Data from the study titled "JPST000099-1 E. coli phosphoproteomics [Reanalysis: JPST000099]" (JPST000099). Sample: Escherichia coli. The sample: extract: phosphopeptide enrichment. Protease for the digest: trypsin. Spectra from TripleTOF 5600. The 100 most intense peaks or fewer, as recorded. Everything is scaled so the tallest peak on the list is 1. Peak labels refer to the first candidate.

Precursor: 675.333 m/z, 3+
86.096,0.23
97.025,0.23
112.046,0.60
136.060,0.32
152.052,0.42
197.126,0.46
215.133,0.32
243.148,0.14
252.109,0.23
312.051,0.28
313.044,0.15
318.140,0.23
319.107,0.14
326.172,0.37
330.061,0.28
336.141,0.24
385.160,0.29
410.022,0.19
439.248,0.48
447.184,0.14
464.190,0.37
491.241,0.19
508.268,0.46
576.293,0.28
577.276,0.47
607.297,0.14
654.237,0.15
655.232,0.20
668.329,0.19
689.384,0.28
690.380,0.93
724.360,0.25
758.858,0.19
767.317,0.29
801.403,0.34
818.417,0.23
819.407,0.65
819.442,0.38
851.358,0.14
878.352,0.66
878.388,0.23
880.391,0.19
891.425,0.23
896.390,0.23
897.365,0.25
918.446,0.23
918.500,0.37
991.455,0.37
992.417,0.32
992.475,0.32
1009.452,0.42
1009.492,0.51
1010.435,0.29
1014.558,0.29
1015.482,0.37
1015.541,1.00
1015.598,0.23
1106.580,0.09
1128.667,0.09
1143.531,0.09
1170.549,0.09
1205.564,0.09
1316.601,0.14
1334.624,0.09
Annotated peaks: 464.190 [y3], 577.276 [y4], 819.407 [y6], 1015.541 [y8], 508.268 [y8++], 891.425 [y14++], 1009.452 [b8], 1205.564 [b10], 1334.624 [b11], 724.360 [b12++], 801.403 [y6-H2O], 385.160 [b3-H2O], 878.352 [b7-H2O], 991.455 [b8-H2O], 992.417 [b8-NH3], 1316.601 [b11-H2O], 326.172 [int PVE], 86.096 [L/I immonium]
Candidate: ELC[Carbamidomethyl]QNHNIPVELIQ[Deamidated]C[Carbamidomethyl]R, 0.80
Observed mass: 2022.977 Da